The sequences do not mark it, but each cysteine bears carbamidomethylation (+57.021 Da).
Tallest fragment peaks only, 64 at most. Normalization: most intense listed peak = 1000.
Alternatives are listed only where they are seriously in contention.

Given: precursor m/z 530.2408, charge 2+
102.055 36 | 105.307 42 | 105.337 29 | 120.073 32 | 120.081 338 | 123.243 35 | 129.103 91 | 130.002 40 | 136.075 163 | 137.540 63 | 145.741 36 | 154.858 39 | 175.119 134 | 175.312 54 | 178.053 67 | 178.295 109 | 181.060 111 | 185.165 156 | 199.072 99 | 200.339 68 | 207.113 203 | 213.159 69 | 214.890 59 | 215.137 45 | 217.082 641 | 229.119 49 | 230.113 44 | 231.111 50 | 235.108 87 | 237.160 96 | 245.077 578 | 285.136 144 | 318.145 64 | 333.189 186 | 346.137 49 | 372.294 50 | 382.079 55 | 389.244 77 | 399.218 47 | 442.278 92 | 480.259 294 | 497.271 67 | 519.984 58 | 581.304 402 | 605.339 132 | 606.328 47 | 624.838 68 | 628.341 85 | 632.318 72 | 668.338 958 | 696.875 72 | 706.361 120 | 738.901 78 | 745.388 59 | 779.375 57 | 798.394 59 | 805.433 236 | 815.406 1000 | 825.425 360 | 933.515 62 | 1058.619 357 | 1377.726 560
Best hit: DEFSTFGTR (prob. 0.99)
Chemical formula: C46H66N12O17 | Monoisotopic mass: 1058.4669 Da | Mass error: +0.1 ppm | Backbone bonds with an ion: 6 of 8 | Species: Mus musculus | Residues whose order the peaks leave open: D1-E2, G7-T8
Fragment annotation: 175.119 y1; 333.189 y3; 480.259 y4; 581.304 y5; 668.338 y6; 815.406 y7; 245.077 b2; 217.082 a2; 207.113 int. FS-CO; 235.108 int. FS; 102.055 immonium E; 120.081 immonium F

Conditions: The sample was obtained from Mus musculus. Experimental condition: strain: GC-1 spermatogonial cell line; material: cell lysate; genotype: Flag-SENP8 overexpression; extract: anti-Flag immunoprecipitation, in-gel digest. Digestion of the proteins employed trypsin. Instrument used: Orbitrap Fusion Lumos. Multiply charged fragments may be listed at their singly charged m/z, since the data were charge-deconvoluted.